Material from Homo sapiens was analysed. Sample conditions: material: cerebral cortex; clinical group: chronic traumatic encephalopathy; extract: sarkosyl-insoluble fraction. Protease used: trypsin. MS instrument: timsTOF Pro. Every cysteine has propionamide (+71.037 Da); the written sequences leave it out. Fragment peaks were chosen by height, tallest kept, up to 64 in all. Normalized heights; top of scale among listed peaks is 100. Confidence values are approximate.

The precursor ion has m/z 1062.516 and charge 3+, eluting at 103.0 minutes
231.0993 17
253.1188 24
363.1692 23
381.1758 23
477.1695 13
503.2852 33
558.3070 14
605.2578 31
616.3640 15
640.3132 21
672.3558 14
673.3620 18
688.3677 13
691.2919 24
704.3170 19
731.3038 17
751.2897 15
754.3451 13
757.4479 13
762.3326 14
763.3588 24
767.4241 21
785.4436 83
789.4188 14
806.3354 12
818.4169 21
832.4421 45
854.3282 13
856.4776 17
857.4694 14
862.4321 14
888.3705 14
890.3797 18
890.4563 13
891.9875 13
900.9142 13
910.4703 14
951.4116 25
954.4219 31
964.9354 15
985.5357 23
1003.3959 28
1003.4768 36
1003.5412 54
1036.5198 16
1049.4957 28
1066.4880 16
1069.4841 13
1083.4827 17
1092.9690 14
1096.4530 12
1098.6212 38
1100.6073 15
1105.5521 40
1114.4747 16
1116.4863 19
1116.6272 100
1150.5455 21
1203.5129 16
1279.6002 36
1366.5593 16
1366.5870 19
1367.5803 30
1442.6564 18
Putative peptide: TLTEINIAFLPYESQVYSLDSADSFQSF
Probability correct: 0.90
Mods: none
Elemental formula: C146H213N31O49
Theoretical neutral mass: 3184.5128 Da
Explained intensity: 42%
Organism: Homo sapiens
Residues whose order the peaks leave open: T1-I5, P11-V16, S21-F25, S27-F28
Matched peaks: y2 (253.1188); y3 (381.1758); y8 (888.3705); y9 (1003.3959); y10 (1116.4863); y11 (1203.5129); y12 (1366.5870); b5 (558.3070); b6 (672.3558); b7 (785.4436); b8 (856.4776); b9 (1003.5412); b10 (1116.6272); y3-H2O (363.1692); b7-H2O (767.4241); b9-H2O (985.5357); b10-H2O (1098.6212); a7 (757.4479); PYESQ internal (605.2578); y12 isotope (1367.5803)